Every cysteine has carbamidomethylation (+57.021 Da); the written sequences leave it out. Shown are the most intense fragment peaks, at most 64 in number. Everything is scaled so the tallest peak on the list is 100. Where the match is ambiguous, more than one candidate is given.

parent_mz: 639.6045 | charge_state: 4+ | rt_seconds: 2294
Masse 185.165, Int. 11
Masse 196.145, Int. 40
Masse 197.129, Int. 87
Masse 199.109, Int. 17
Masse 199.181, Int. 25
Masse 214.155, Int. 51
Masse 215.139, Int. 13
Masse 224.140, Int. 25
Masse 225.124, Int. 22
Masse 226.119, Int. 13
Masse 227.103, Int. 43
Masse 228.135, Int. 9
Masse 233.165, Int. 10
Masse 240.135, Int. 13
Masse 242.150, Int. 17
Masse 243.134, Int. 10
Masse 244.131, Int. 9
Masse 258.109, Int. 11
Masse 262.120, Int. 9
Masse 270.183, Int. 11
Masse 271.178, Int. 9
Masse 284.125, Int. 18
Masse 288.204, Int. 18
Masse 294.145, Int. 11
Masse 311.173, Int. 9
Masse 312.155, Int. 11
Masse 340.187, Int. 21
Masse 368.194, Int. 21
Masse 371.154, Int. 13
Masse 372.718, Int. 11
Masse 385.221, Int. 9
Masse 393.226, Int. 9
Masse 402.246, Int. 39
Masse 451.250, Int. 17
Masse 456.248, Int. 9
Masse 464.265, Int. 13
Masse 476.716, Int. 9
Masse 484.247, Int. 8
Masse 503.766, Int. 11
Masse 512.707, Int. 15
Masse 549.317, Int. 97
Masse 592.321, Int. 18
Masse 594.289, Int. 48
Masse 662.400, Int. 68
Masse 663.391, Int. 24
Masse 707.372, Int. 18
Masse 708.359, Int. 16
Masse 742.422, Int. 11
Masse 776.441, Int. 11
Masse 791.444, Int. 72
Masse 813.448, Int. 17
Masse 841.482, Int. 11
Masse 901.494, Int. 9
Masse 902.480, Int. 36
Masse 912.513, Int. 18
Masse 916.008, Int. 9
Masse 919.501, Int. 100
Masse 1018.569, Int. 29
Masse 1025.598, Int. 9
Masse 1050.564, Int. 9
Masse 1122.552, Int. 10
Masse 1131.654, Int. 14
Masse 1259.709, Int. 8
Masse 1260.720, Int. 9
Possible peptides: {"QLSGPELADKEKQLVQELFNLR": "confident"}
Chemical formula: C113H187N31O36
Theoretical neutral mass: 2554.3755 Da
Matched intensity: 68%
Bonds covered: 11 of 21
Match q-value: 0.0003
Source protein: Large ribosomal subunit protein uL29 (rpmC, A0A0K2GAK8)
Observed mass: 2554.389 Da
Peak identities: {"y7": 919.50, "y4": 549.32, "y6": 791.44, "y5": 662.40, "a2": 214.16, "b6-H2O": 594.29, "int PE": 227.10, "y3": 402.25, "y7-NH3": 902.48, "y8": 1018.57, "b2-H2O": 224.14, "b2-NH3": 225.12, "b4-H2O": 368.19, "int PEL": 340.19, "int GPE": 284.13, "y2": 288.20, "b7-H2O": 707.37, "int PE-CO": 199.11, "y7-H2O++": 451.25, "b2": 242.15, "b7-NH3": 708.36, "y9": 1131.65, "int SGPE": 371.15, "int EL-CO": 215.14, "int QE": 258.11, "b3-NH3": 312.16, "int EL": 243.13, "y3-NH3": 385.22, "int FN": 262.12, "int VQ": 228.14, "int DK": 244.13, "y15++": 916.01, "b3-H2O": 311.17, "y7-H2O": 901.49, "y10 isotope": 1260.72, "y2-NH3": 271.18, "y10": 1259.71}

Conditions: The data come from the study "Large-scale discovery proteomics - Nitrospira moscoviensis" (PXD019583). Sample source (organism): Nitrospira moscoviensis. Sample details: strain: M-1; genome: NZ_CP011801.1; material: cells; medium: NOB mineral salts medium with nitrite; setting: membrane bioreactor, steady state; extract: membrane protein fraction (DDM solubilised). Digestion was done with trypsin. Mass spectrometer: Q Exactive.